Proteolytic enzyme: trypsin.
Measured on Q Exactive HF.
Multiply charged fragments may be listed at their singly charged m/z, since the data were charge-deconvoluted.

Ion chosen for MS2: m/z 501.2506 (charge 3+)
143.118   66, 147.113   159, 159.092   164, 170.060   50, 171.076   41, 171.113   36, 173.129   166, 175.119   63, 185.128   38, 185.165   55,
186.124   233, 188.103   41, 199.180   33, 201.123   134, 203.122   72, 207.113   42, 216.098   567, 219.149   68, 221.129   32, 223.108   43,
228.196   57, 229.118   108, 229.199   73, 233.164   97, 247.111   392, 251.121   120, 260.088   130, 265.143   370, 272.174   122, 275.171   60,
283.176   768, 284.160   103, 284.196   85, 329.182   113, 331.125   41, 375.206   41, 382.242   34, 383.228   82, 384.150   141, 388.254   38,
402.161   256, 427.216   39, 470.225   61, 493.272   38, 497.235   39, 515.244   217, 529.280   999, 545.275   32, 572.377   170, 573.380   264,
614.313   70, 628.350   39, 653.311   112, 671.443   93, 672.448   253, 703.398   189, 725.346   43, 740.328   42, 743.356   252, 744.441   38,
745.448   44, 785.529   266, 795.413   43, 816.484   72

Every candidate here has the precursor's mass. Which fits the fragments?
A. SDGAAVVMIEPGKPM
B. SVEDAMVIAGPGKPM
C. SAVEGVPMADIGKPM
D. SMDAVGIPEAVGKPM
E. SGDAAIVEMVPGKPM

The answer is E. Matched b and y ion counts: 8 for A, 5 for B, 3 for C, 3 for D and 11 for E.

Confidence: 0.99
Identified fragments: y5 at 529.28, int. PGK at 283.18, y2 at 247.11, y5++ at 265.14, b5 at 402.16, b8 at 743.36, b6 at 515.24, b5-H2O at 384.15, b3 at 260.09, int. AIV at 284.20, b7 at 614.31, b8-H2O at 725.35, b4 at 331.13, y3 at 375.21, b6-H2O at 497.24, y6 at 628.35, int. VPGK at 382.24